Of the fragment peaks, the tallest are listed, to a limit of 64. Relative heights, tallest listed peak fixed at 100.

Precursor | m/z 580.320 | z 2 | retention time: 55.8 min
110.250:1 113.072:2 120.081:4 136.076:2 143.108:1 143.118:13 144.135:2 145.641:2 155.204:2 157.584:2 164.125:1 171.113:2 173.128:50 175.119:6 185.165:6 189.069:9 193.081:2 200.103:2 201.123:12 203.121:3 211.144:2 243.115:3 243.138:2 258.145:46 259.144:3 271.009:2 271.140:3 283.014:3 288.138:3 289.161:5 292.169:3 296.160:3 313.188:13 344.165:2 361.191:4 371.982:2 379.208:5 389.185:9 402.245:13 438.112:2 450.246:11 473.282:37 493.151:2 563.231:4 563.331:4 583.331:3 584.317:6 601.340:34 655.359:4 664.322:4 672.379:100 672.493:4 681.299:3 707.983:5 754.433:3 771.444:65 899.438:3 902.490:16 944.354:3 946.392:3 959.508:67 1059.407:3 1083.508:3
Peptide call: SLGMVAQALNR
Reliability: 90%
Competing matches: none close
PTMs: none; Explained intensity: 81%; Source protein: Esterase OVCA2 (OVCA2, Q8WZ82); Position in protein: 98-108; Taxon: Homo sapiens; Order taken from the database: S1-L2
Peak annotations:
- y1 +R, 175.119
- y2 +N, 289.161
- y3 +L, 402.245
- y4 +A, 473.282
- y5 +Q, 601.340
- y6 +A, 672.379
- y7 +V, 771.444
- y8 +M, 902.490
- y9 +G, 959.508
- b2 +SL, 201.123
- b3 +G, 258.145
- b4 +M, 389.185
- y5-NH3, 584.317
- a2, 173.128
- a4, 361.191
- LG-CO internal, 143.118
- LG internal, 171.113
- GM internal, 189.069
- AQ internal, 200.103
- AQA internal, 271.140
- GMV internal, 288.138
- QAL internal, 313.188

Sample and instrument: The biological material was derived from Homo sapiens. Fragmentation was carried out by HCD.